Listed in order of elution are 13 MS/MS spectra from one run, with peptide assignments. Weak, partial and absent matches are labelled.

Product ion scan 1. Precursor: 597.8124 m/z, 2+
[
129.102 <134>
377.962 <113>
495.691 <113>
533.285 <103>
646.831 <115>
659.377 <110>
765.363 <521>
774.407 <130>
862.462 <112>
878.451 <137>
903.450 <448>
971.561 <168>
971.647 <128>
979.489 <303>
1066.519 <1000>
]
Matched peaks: 765.363 y6; 878.451 y7 +I; 979.489 y8 +T; 1066.519 y9 +S
First choice: KSTIYNQANR
Conf.: 0.90
PTMs: none | Elemental formula: C50H83N17O17 | Mass error: -4.2 ppm | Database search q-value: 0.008 | Neutral mass: 1193.610 Da | Order not fixed by the main ion series: Y5-R10

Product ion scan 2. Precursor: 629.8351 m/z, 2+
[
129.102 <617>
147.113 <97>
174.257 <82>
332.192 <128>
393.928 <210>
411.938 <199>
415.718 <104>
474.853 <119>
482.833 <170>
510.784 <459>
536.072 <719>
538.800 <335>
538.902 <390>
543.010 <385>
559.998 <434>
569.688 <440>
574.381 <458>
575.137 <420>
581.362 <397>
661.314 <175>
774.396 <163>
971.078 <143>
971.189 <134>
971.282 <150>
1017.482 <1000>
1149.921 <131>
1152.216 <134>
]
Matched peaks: 147.113 y1 +K; 332.192 y3 +NA; 661.314 y6 +EAE; 774.396 y7 +I; 1017.482 y9 +DQ; 129.102 y1-H2O
First choice: IKDQIEAENAK
Conf.: 0.95
PTMs: none | Elemental formula: C53H91N15O20 | Mass error: -0.7 ppm | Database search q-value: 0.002 | Neutral mass: 1257.656 Da | Order not fixed by the main ion series: I1-K2, D3-Q4, E6-E8, N9-A10

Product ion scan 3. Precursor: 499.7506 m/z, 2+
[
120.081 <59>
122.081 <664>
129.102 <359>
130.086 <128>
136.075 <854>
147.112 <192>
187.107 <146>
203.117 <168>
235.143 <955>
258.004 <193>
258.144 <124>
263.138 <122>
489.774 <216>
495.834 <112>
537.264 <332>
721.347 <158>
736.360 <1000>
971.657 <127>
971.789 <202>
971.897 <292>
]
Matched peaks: 147.112 y1 +K; 537.264 y4 +FNE; 736.360 y6 +AQ; 263.138 b2 +YV; 129.102 y1-H2O; 130.086 y1-NH3; 258.144 y2-H2O; 235.143 a2; 120.081 immonium F; 136.075 immonium Y
First choice: YVAQFNEK
Conf.: 0.70
Next best: something else, 0.30
Neutral mass: 997.487 Da

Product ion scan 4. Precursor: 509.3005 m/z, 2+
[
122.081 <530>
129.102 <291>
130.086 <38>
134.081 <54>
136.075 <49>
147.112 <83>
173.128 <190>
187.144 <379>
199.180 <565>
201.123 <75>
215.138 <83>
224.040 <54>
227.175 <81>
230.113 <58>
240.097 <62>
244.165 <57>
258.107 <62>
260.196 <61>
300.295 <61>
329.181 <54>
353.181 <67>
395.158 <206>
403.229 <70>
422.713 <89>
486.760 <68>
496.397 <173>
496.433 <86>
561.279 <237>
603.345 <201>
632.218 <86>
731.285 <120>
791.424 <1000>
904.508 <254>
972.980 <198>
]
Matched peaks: 147.112 y1 +K; 403.229 y3 +QQ; 603.345 y5 +SL; 791.424 y7 +ST; 904.508 y8 +L; 227.175 b2 +IL; 129.102 y1-H2O; 130.086 y1-NH3; 199.180 a2; 329.181 int. SLQ
First choice: ILSTSLQQK
Conf.: 0.85
Next best: something else, 0.15
PTMs: none | Elemental formula: C44H80N12O15 | Mass error: -0.2 ppm | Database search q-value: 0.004 | Neutral mass: 1016.586 Da | Order not fixed by the main ion series: S3-T4, S5-L6

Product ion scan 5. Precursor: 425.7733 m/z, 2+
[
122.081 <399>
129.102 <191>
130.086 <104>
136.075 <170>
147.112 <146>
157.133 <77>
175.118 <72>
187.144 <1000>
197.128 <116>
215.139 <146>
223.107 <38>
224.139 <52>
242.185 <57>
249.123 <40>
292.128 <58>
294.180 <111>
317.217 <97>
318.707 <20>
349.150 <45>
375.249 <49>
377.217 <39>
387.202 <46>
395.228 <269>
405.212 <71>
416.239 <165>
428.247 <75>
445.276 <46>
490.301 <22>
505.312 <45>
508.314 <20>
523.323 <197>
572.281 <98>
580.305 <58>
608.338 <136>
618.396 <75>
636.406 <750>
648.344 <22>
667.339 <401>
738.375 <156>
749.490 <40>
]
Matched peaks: 147.112 y1 +K; 294.180 y2 +F; 395.228 y3 +T; 523.323 y4 +K; 636.406 y5 +I; 318.707 y5++; 749.490 y6 +I; 375.249 y6++; 215.139 b2 +TI; 129.102 y1-H2O; 130.086 y1-NH3; 377.217 y3-H2O; 505.312 y4-H2O; 618.396 y5-H2O; 197.128 b2-H2O; 187.144 a2; 242.185 int. IK; 249.123 int. TF; 490.301 int. IKTF
First choice: TIIKTFK
Conf.: 0.98
PTMs: none | Elemental formula: C41H71N9O10 | Mass error: -0.4 ppm | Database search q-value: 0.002 | Neutral mass: 849.532 Da | Order not fixed by the main ion series: none

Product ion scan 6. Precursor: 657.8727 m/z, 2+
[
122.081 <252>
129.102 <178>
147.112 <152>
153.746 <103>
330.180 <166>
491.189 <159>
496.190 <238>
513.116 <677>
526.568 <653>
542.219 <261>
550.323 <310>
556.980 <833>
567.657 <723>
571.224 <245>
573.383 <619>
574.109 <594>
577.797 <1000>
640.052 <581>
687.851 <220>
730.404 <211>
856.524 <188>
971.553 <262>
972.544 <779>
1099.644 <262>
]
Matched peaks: 147.112 y1 +K; 856.524 y7; 971.553 y8 +D; 1099.644 y9 +K; 550.323 y9++; 129.102 y1-H2O
First choice: SQKDINIQLQK
Conf.: 0.90
PTMs: none | Elemental formula: C56H99N17O19 | Mass error: +0.4 ppm | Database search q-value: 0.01 | Neutral mass: 1313.731 Da | Order not fixed by the main ion series: S1-Q2, I5-Q10

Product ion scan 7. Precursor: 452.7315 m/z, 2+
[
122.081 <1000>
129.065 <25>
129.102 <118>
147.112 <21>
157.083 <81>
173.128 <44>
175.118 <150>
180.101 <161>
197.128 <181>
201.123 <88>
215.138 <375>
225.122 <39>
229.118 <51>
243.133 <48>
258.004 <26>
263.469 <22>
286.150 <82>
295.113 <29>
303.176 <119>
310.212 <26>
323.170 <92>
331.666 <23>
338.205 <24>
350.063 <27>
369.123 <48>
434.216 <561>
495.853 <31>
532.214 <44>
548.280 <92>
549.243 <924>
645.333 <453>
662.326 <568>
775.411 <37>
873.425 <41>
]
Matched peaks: 175.118 y1 +R; 303.176 y2 +Q; 434.216 y3 +M; 549.243 y4 +D; 662.326 y5 +L; 331.666 y5++; 775.411 y6 +L; 243.133 b2 +EL; 286.150 y2-NH3; 532.214 y4-NH3; 225.122 b2-H2O; 338.205 b3-H2O; 215.138 a2; 201.123 int. LD-CO; 229.118 int. LD
First choice: ELLDMQR
Conf.: 0.99
PTMs: none | Elemental formula: C37H65N11O13S | Mass error: +0.0 ppm | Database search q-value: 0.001 | Neutral mass: 903.448 Da | Order not fixed by the main ion series: none

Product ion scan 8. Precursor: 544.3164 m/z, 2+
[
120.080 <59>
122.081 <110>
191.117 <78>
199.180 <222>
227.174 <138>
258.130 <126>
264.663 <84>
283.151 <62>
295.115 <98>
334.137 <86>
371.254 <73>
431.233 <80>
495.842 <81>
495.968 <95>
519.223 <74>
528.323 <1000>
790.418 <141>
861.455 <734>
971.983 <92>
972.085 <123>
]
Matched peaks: 528.323 y4; 264.663 y4++; 790.418 y6 +FD; 861.455 y7 +A; 431.233 y7++; 227.174 b2 +LL; 199.180 a2; 334.137 int. AFD; 120.080 immonium F
First choice: LLAFDPKQR
Conf.: 0.75
Next best: something else, 0.25
Neutral mass: 1086.618 Da

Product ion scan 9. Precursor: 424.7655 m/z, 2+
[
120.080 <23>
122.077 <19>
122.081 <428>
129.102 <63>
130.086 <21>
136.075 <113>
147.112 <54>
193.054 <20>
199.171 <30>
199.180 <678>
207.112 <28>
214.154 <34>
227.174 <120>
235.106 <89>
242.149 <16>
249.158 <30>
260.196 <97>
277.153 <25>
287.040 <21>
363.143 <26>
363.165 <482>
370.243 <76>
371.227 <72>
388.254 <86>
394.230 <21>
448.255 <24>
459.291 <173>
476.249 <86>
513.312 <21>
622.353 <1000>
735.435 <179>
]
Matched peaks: 147.112 y1 +K; 260.196 y2 +I; 388.254 y3 +Q; 459.291 y4 +A; 622.353 y5 +Y; 735.435 y6 +I; 227.174 b2 +LI; 129.102 y1-H2O; 130.086 y1-NH3; 370.243 y3-H2O; 371.227 y3-NH3; 199.180 a2; 207.112 int. YA-CO; 214.154 int. QI-CO; 235.106 int. YA; 242.149 int. QI; 249.158 int. IY-CO; 277.153 int. IY; 363.165 int. YAQ; 476.249 int. IYAQ; 136.075 immonium Y
First choice: LIYAQIK
Conf.: 0.95
PTMs: none | Elemental formula: C41H69N9O10 | Mass error: -0.3 ppm | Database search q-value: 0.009 | Neutral mass: 847.516 Da | Order not fixed by the main ion series: none

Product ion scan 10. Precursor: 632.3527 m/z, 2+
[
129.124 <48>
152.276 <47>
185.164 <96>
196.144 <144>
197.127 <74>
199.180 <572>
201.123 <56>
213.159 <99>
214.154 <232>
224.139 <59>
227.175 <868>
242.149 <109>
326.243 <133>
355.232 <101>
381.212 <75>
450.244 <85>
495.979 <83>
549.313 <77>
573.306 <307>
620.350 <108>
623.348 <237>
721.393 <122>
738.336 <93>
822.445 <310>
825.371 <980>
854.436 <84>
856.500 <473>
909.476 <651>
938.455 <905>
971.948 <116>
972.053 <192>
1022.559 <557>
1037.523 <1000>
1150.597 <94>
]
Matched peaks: 381.212 y3 +FSK; 738.336 y6 +NNE; 825.371 y7 +S; 938.455 y8 +L; 1037.523 y9 +V; 1150.597 y10 +L; 227.175 b2 +IL; 326.243 b3 +V; 199.180 a2; 623.348 prec-H2O++; 185.164 int. LV-CO; 201.123 int. LS; 213.159 int. LV
First choice: ILVLSNNEFSK
Conf.: 0.90
PTMs: none | Elemental formula: C57H94N14O18 | Mass error: +3.0 ppm | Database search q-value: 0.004 | Neutral mass: 1262.691 Da | Order not fixed by the main ion series: N6-E8, F9-K11

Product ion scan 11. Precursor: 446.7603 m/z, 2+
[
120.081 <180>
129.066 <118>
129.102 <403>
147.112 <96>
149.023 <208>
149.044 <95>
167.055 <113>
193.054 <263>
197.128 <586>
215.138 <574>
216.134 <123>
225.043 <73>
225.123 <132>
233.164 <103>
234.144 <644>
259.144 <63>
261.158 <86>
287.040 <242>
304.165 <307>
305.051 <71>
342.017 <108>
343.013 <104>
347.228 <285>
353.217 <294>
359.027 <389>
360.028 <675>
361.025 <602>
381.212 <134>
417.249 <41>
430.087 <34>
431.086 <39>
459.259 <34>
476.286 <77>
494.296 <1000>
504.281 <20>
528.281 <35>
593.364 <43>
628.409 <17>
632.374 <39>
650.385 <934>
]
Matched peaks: 147.112 y1 +K; 234.144 y2 +S; 347.228 y3 +L; 494.296 y4 +F; 593.364 y5 +V; 650.385 y6 +G; 129.102 y1-H2O; 216.134 y2-H2O; 476.286 y4-H2O; 632.374 y6-H2O; 225.123 b2-H2O; 381.212 b4-H2O; 528.281 b5-H2O; 215.138 a2; 233.164 int. FL-CO; 261.158 int. FL; 304.165 int. GVF; 417.249 int. IGVF; 120.081 immonium F
First choice: EIGVFLSK
Conf.: 0.98
PTMs: none | Elemental formula: C42H69N9O12 | Mass error: -0.6 ppm | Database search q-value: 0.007 | Neutral mass: 891.506 Da | Order not fixed by the main ion series: E1-I2

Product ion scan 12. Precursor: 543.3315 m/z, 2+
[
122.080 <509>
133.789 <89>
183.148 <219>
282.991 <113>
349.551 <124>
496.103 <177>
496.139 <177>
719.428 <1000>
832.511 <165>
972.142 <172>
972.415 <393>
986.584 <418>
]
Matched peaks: 719.428 y7; 832.511 y8 +I; 986.584 y10 +GP
First choice: VGPISTITGIK
Conf.: 0.90
PTMs: none | Elemental formula: C49H88N12O15 | Mass error: -0.7 ppm | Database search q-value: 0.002 | Neutral mass: 1084.648 Da | Order not fixed by the main ion series: G2-P3, S5-K11

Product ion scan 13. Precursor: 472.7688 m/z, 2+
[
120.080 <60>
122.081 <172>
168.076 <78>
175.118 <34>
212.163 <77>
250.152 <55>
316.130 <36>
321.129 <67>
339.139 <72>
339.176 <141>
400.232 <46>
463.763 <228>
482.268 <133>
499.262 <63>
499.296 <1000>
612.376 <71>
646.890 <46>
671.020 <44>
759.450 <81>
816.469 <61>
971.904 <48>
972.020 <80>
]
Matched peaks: 175.118 y1 +R; 499.296 y4 +PNL; 250.152 y4++; 612.376 y5 +L; 759.450 y6 +F; 816.469 y7 +G; 482.268 y4-NH3; 168.076 b2-H2O; 316.130 b3-NH3; 463.763 prec-H2O++; 120.080 immonium F
First choice: QGFLPNLR
Conf.: 0.95
PTMs: none | Elemental formula: C43H69N13O11 | Mass error: -1.0 ppm | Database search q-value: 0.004 | Neutral mass: 943.523 Da | Order not fixed by the main ion series: P5-L7

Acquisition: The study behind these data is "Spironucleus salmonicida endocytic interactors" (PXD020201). Species of origin: Spironucleus salmonicida. The study looks at the endocytic system of Giardia lamblia and related metamonads, including clathrin heavy chain (CHC) and light chain across lineages. For Spironucleus salmonicida, HA-tagged CHC interactors were identified by native (non-cross-linked) co-immunoprecipitation, with co-IPs from non-transgenic wild-type parasites as controls. Recorded for this sample: extract: native anti-HA co-immunoprecipitation eluate. The sample was digested using trypsin. The mass spectrometer used for acquisition was Orbitrap Fusion Lumos.